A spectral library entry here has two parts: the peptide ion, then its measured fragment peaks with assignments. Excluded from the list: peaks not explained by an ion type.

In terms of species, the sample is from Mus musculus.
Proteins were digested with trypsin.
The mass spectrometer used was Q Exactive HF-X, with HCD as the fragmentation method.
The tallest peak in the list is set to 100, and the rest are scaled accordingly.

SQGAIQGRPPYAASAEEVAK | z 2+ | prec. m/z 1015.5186
Mz 147.113 Int 26 [y1] | Mz 216.098 Int 24 [b2] | Mz 218.150 Int 87 [y2] | Mz 242.150 Int 10 [int. IQ] |
Mz 273.119 Int 27 [b3] | Mz 317.218 Int 41 [y3] | Mz 344.157 Int 44 [b4] | Mz 429.249 Int 11 [a5] |
Mz 446.262 Int 38 [y4] | Mz 457.242 Int 27 [b5] | Mz 575.307 Int 15 [y5] | Mz 585.301 Int 19 [b6] |
Mz 646.343 Int 9 [y6] | Mz 649.339 Int 12 [b13(2+)] | Mz 692.852 Int 16 [b14(2+)] | Mz 719.366 Int 15 [b15-H2O(2+)] |
Mz 728.369 Int 18 [b15(2+)] | Mz 733.372 Int 18 [y7] | Mz 787.379 Int 14 [y8-NH3] | Mz 792.890 Int 28 [b16(2+)] |
Mz 798.420 Int 100 [b8] | Mz 843.941 Int 10 [y16(2+)] | Mz 848.416 Int 10 [b17-H2O(2+)] | Mz 848.904 Int 11 [b17-NH3(2+)] |
Mz 857.410 Int 57 [b17(2+)] | Mz 906.947 Int 23 [b18(2+)] | Mz 907.975 Int 21 [y18(2+)] | Mz 942.474 Int 18 [b19(2+)] |
Mz 1006.522 Int 30 [precursor-H2O(2+)] | Mz 1007.009 Int 48 [precursor-NH3(2+)] | Mz 1155.599 Int 16 [b11] | Mz 1226.630 Int 24 [b12] |
Mz 1232.612 Int 61 [y12] | Mz 1297.656 Int 32 [b13] | Mz 1384.696 Int 16 [b14] | Mz 1427.735 Int 12 [y14-H2O] |
Mz 1428.718 Int 11 [y14-NH3] | Mz 1445.734 Int 22 [y14] | Mz 1455.726 Int 20 [b15] | Mz 1556.764 Int 15 [y15-NH3] |
Mz 1573.799 Int 15 [y15] | Mz 1584.770 Int 33 [b16] | Mz 1686.861 Int 15 [y16] | Mz 1713.820 Int 56 [b17] |
Mz 1812.886 Int 47 [b18] | Mz 1883.944 Int 17 [b19]
Confidence: firm

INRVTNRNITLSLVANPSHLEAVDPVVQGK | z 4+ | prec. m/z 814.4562
Mz 314.180 Int 12 [y3-H2O] | Mz 315.164 Int 13 [y3-NH3] | Mz 332.192 Int 27 [y3] | Mz 431.261 Int 20 [y4] |
Mz 627.381 Int 74 [y6] | Mz 646.352 Int 20 [y12(2+)] | Mz 691.723 Int 15 [y20(3+)] | Mz 701.058 Int 24 [b19(3+)] |
Mz 738.391 Int 28 [y14(2+)] | Mz 738.758 Int 31 [b20(3+)] | Mz 742.410 Int 17 [y7] | Mz 748.443 Int 21 [b13(2+)] |
Mz 781.768 Int 50 [b21(3+)] | Mz 797.966 Int 22 [b14(2+)] | Mz 805.447 Int 55 [b22(3+)] | Mz 810.200 Int 25 [precursor-NH3(4+)] |
Mz 810.446 Int 27 [precursor-NH3(4+) M+1] | Mz 833.492 Int 19 [b15(2+)] | Mz 838.473 Int 20 [b23(3+)] | Mz 841.479 Int 14 [y8] |
Mz 871.456 Int 10 [y17-H2O(2+)] | Mz 876.817 Int 100 [b24(3+)] | Mz 890.511 Int 66 [b16(2+)] | Mz 909.156 Int 11 [b25(3+)] |
Mz 912.516 Int 25 [y9] | Mz 942.189 Int 23 [b26(3+)] | Mz 973.555 Int 33 [b18-H2O(2+)] | Mz 982.562 Int 75 [b18(2+)] |
Mz 1041.553 Int 49 [y10] | Mz 1051.072 Int 11 [b19(2+)] | Mz 1154.638 Int 31 [y11] | Mz 1314.702 Int 12 [b24(2+)]
Confidence: firm

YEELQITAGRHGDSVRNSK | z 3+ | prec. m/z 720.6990
Mz 242.150 Int 7 [int. LQ] | Mz 259.092 Int 7 [int. EE] | Mz 265.118 Int 64 [a2] | Mz 293.113 Int 68 [b2] |
Mz 422.155 Int 51 [b3] | Mz 507.248 Int 5 [a4] | Mz 535.237 Int 13 [b4] | Mz 606.811 Int 10 [y11(2+)] |
Mz 642.332 Int 20 [y12(2+)] | Mz 678.342 Int 6 [b12(2+)] | Mz 684.340 Int 7 [y13-NH3(2+)] | Mz 690.393 Int 22 [y6] |
Mz 692.855 Int 80 [y13(2+)] | Mz 714.696 Int 6 [precursor-H2O(3+)] | Mz 715.021 Int 6 [precursor-NH3(3+)] | Mz 740.881 Int 11 [y14-NH3(2+)] |
Mz 749.395 Int 93 [y14(2+)] | Mz 804.423 Int 9 [y15-H2O(2+)] | Mz 804.912 Int 17 [y15-NH3(2+)] | Mz 813.426 Int 100 [y15(2+)] |
Mz 861.449 Int 10 [y16-NH3(2+)] | Mz 862.433 Int 13 [y8] | Mz 869.968 Int 53 [y16(2+)] | Mz 925.482 Int 12 [y17-H2O(2+)] |
Mz 925.977 Int 18 [y17-NH3(2+)] | Mz 934.490 Int 87 [y17(2+)] | Mz 999.011 Int 25 [y18(2+)] | Mz 999.506 Int 33 [y18(2+) M+1]
Confidence: firm

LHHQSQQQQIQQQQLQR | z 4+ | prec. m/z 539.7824
Mz 175.119 Int 30 [y1] | Mz 242.149 Int 10 [int. QI] | Mz 251.150 Int 17 [b2] | Mz 257.123 Int 25 [int. QQ] |
Mz 286.150 Int 16 [y2-NH3] | Mz 303.178 Int 29 [y2] | Mz 366.182 Int 10 [b6(2+)] | Mz 388.208 Int 13 [b3] |
Mz 416.262 Int 51 [y3] | Mz 421.702 Int 10 [b7-NH3(2+)] | Mz 430.211 Int 43 [b7(2+)] | Mz 485.728 Int 17 [b8-NH3(2+)] |
Mz 494.241 Int 62 [b8(2+)] | Mz 516.267 Int 12 [b4] | Mz 527.295 Int 13 [y4-NH3] | Mz 544.324 Int 72 [y4] |
Mz 549.759 Int 35 [b9-NH3(2+)] | Mz 558.270 Int 100 [b9(2+)] | Mz 614.813 Int 31 [b10(2+)] | Mz 655.356 Int 24 [y5-NH3] |
Mz 672.379 Int 53 [y5] | Mz 678.838 Int 15 [b11(2+)] | Mz 731.354 Int 14 [b6] | Mz 783.407 Int 30 [y6-NH3] |
Mz 800.437 Int 60 [y6] | Mz 859.418 Int 22 [b7] | Mz 911.462 Int 16 [y7-NH3] | Mz 987.465 Int 15 [b8] |
Mz 1115.532 Int 13 [b9]
Confidence: firm